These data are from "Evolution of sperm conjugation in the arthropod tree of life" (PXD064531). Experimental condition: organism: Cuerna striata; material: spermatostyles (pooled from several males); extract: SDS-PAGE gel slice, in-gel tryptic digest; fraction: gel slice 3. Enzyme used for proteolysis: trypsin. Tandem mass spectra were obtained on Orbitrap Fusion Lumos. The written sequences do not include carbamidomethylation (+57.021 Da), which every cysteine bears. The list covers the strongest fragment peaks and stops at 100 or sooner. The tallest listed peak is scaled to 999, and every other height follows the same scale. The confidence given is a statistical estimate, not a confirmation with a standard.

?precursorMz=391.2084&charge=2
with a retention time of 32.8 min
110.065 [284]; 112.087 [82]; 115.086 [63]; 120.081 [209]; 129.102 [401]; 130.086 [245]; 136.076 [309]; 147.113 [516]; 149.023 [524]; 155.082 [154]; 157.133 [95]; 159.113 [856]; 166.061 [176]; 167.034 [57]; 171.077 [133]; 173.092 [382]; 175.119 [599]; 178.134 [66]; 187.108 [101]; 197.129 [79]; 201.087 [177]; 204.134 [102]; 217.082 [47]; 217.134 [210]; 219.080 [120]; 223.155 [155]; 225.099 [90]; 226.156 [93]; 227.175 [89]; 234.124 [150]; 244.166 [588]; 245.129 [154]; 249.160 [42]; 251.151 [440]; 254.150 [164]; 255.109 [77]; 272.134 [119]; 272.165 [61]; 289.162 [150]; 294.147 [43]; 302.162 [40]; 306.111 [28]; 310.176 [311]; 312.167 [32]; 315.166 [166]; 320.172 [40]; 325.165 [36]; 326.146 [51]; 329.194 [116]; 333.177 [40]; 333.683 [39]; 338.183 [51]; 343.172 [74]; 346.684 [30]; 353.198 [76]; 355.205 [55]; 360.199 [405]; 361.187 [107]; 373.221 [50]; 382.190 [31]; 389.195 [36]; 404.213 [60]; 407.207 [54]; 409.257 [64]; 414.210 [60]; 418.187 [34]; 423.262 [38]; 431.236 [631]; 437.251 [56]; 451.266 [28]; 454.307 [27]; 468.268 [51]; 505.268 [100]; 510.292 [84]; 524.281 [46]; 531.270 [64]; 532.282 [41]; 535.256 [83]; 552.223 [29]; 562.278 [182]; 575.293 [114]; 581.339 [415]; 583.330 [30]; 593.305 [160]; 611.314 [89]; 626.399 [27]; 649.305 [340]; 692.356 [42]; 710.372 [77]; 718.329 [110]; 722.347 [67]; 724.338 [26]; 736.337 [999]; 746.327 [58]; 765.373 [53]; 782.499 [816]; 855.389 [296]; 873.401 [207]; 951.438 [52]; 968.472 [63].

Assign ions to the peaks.
y1 +K 147.113, y2 +Y 310.176, y3 +L 423.262, y4 +S 510.292, y6 +EA 710.372, b2 +AE 201.087, y1-H2O 129.102, y1-NH3 130.086, y6-H2O 692.356, y6-H2O^2+ 346.684, a2 173.092, imm(Y) 136.076

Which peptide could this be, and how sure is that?
AEASLYK
ID confidence: 99%